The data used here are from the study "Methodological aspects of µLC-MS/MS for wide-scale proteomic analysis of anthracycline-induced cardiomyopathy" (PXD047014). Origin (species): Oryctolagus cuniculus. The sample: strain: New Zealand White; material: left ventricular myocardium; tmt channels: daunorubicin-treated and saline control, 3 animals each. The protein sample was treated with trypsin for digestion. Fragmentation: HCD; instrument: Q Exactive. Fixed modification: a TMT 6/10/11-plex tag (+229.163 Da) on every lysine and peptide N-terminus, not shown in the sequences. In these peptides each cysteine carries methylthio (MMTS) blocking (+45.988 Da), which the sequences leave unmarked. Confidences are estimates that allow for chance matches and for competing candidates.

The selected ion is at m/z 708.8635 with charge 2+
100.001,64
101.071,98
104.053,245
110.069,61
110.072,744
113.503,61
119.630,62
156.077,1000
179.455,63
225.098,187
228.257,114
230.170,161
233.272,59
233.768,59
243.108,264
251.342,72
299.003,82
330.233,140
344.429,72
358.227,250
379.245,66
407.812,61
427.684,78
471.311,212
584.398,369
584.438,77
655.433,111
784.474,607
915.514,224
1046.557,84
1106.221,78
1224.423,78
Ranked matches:
#1 QLLAEMMQSH (prob. 99%)
Modified residues: only the fixed ones
Error: +1.4 ppm
Explained intensity: 80%
Bond coverage: 9 of 9
Protein: von Willebrand factor A domain-containing protein 8 (VWA8, G1T8E0)
Location: 333-342
Organism: Oryctolagus cuniculus
Peptide ends: one end was not made by the enzyme
Residues the ladder does not order: none
Fragment ions:
101.071	immonium Q
104.053	immonium M
110.072	immonium H
156.077	y1
225.098	y2-H2O
230.170	whole tag
243.108	y2
330.233	a1
358.227	b1
471.311	b2
584.398	b3
655.433	b4
784.474	b5
915.514	b6
1046.557	b7